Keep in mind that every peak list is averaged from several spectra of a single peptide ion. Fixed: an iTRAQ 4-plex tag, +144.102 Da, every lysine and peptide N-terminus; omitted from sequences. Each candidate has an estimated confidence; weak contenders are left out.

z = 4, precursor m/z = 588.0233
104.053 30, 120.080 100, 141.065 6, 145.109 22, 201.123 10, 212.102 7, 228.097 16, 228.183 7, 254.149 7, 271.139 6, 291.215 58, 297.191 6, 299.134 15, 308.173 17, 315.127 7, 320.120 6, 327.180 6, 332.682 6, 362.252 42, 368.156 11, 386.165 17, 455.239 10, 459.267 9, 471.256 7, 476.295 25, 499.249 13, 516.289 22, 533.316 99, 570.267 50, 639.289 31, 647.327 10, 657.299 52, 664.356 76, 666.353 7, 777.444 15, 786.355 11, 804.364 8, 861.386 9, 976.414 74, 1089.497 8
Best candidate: YFDSFGDLSS[Phospho]ASAIMGNAK
ID confidence: 50%
Could also be: YFDSFGDLS[Phospho]SASAIMGNAK (40%); YFDSFGDLSSAS[Phospho]AIMGNAK (5%)
Same sequence; the site is what is uncertain.
Source protein: Hemoglobin subunit beta-1 (Hbb-b1, P02088); Protein positions: 42-60
Ions assigned, assuming the first: 104.05 M immonium, 120.08 F immonium, 145.11 whole tag, 201.12 int LS, 291.22 y1, 308.17 b1, 320.12 int FGD, 332.68 y5²⁺, 362.25 y2, 455.24 b2, 459.27 y3-NH3, 476.30 y3, 516.29 y4-NH3, 533.32 y4, 570.27 b3, 639.29 b4-H2O, 647.33 y5-NH3, 657.30 b4, 664.36 y5, 777.44 y6, 786.36 b5-H2O, 804.36 b5, 861.39 b6, 976.41 b7, 1089.50 b8

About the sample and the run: The sample is from Mus musculus. Precursor fragmentation: HCD.